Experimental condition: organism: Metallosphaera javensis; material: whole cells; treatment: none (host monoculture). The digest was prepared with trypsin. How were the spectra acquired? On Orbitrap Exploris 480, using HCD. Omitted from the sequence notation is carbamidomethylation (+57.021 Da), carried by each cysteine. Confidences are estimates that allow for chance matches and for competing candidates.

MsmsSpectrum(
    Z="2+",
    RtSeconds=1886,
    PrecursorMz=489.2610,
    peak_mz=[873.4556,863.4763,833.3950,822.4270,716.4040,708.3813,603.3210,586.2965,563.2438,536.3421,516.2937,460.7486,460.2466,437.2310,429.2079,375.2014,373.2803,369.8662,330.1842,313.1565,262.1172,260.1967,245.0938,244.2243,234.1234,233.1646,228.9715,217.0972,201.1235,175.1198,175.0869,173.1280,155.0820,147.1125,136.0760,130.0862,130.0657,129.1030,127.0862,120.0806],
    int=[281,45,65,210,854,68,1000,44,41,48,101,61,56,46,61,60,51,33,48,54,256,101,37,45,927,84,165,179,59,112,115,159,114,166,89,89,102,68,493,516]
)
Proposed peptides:
#1 NFISNNIR (confident)
Mods: none; Formula: C42H68N14O13; Calculated monoisotopic mass: 976.5090 Da; Error: -1.6 ppm; Bonds covered: 5 of 7; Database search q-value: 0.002; Precursor neutral mass: 976.507 Da
Peak labels: 120.0806 [imm. F] | 173.1280 [int IS-28] | 175.1198 [y1] | 201.1235 [int IS] | 234.1234 [a2] | 245.0938 [b2-17] | 262.1172 [b2] | 375.2014 [b3] | 429.2079 [int ISNN] | 516.2937 [y4] | 586.2965 [y5-17] | 603.3210 [y5] | 716.4040 [y6] | 863.4763 [y7]